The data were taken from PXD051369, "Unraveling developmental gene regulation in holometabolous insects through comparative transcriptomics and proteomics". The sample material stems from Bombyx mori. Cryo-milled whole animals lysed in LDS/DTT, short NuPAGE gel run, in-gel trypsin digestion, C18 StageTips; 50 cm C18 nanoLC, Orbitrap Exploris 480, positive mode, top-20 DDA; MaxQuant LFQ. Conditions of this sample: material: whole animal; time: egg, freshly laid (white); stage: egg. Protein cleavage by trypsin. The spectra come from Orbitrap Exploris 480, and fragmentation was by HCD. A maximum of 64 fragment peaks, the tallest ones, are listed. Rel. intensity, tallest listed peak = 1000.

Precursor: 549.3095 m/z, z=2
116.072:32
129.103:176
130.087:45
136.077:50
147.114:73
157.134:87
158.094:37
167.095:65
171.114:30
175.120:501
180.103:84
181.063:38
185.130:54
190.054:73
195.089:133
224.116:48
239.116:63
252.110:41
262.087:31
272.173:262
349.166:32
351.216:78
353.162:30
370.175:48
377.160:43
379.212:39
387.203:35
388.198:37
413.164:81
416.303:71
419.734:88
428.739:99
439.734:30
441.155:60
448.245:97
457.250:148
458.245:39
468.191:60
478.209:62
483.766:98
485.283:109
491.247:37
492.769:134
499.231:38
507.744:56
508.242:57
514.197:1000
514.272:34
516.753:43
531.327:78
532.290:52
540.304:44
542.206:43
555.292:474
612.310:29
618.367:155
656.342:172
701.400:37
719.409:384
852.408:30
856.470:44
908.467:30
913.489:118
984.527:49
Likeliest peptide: LAGHTSDLKR (prob. 99%)
Mods: none | Calculated monoisotopic mass: 1096.5989 Da | Precursor mass error: +5.0 ppm | Matched intensity: 38% | Bonds covered: 8 of 9 | From protein: Ferritin (732949, Q1HQ02) | Position in protein: 195-204 | Organism: Bombyx mori
Explained peaks: 157.13 is a2, 158.09 is y1-NH3, 175.12 is y1, 185.13 is b2, 351.22 is a4, 379.21 is b4, 416.30 is y3, 419.73 is y7-H2O++, 428.74 is y7++, 448.25 is y8-H2O++, 457.25 is y8++, 483.77 is y9-H2O++, 492.77 is y9++, 531.33 is y4, 540.30 is prec-H2O++, 618.37 is y5, 701.40 is y6-H2O, 719.41 is y6, 856.47 is y7, 913.49 is y8, 984.53 is y9